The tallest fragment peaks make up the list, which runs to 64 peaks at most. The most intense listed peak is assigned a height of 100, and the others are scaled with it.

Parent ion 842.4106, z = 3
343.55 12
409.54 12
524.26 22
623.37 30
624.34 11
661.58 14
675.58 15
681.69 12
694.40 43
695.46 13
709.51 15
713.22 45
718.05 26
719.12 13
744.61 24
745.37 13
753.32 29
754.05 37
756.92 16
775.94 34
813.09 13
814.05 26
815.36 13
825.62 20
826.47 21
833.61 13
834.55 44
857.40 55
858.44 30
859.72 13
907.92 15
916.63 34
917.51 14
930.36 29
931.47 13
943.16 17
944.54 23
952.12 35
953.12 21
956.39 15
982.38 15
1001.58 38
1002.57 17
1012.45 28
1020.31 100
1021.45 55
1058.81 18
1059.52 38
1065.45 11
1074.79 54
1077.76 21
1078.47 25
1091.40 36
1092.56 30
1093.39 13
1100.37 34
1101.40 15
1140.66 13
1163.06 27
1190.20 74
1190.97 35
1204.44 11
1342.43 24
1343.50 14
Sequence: ENQDEFKAPYVIAYYAVDYVK
Match probability: 99%
Close rivals: none found
PTMs: none; Mass error: -2.5 ppm; Intensity explained: 41%; Cleavages seen: 11 of 20; Organism: Bemisia tabaci
Fragment assignments:
* 524.26 = y4
* 623.37 = y5
* 624.34 = y5 iso1
* 661.58 = b11 2+
* 694.40 = y6
* 695.46 = y6 iso1
* 718.05 = b12 2+
* 753.32 = b13 2+
* 857.40 = y7
* 858.44 = y7 iso1
* 916.63 = b15 2+
* 943.16 = b16-H2O 2+
* 952.12 = b16 2+
* 1001.58 = b17 2+
* 1020.31 = y17 2+
* 1077.76 = y18 2+
* 1091.40 = y9
* 1092.56 = y9 iso1
* 1140.66 = b19 2+
* 1190.20 = b20 2+

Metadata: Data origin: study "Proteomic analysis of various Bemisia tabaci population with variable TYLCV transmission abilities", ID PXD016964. Species of origin: Bemisia tabaci. The sample: material: whole adult insects; medium: cotton seedlings. Protease used: trypsin. MS used: LTQ Orbitrap Velos. Fragments were measured at unit resolution, so match them within 0.5 m/z.